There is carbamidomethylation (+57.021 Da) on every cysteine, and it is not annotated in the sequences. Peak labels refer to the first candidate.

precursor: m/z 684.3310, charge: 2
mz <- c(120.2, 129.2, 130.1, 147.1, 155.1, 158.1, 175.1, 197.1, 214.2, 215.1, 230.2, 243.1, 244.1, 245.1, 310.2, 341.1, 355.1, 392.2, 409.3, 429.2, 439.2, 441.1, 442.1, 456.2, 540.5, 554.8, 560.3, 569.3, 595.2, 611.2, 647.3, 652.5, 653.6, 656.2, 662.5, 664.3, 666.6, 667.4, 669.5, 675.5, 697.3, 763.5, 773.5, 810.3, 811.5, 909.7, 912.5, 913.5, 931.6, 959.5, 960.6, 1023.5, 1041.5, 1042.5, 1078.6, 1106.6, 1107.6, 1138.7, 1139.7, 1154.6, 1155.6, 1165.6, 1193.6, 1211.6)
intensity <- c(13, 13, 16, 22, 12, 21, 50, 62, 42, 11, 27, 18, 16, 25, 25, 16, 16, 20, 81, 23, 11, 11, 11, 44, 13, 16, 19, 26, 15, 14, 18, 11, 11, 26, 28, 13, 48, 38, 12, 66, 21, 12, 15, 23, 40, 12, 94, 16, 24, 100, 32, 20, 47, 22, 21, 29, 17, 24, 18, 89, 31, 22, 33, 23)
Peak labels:
959.5,b_9+
912.5,y_8+
1154.6,y_10+
409.3,y_3+
675.5,precursor-H2O++
197.1,b_2-NH3+
175.1,y_1+
1041.5,y_9+
456.2,b_4+
214.2,b_2+
811.5,y_7+
1193.6,b_11+
960.6,b_9+ isotope
1155.6,y_10+ isotope
1106.6,b_10+
310.2,b_3-NH3+
1165.6,a_11+
1042.5,y_9+ isotope
158.1,y_1-NH3+
1078.6,a_10+
392.2,y_3-NH3+
1023.5,y_9-H2O+
1107.6,b_10+ isotope
913.5,y_8+ isotope
773.5,b_7+
120.2,F immonium
669.5,b_6-NH3+
439.2,b_4-NH3+
Candidates, best first:
* GRLQ(+0.98)TESGEFSR, probability 0.99
Molecular formula: C56H90N18O22
Monoisotopic mass: 1366.6477 Da
Explained intensity: 61%
Precursor neutral mass: 1366.647 Da
Order not shown by the fragments: G1-R2, E6-S7, G8-E9

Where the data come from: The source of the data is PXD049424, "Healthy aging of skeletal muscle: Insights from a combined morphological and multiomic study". Species of origin: Homo sapiens. Recorded for this sample: material: skeletal muscle biopsy; clinical group: healthy (no neuromuscular disorder); extract: whole tissue protein lysate, tryptic digest. Enzymatic digestion was performed using trypsin. Fragment spectra were generated by HCD and measured on Orbitrap Fusion Lumos. Fragments were measured at unit resolution, so match them within 0.5 m/z.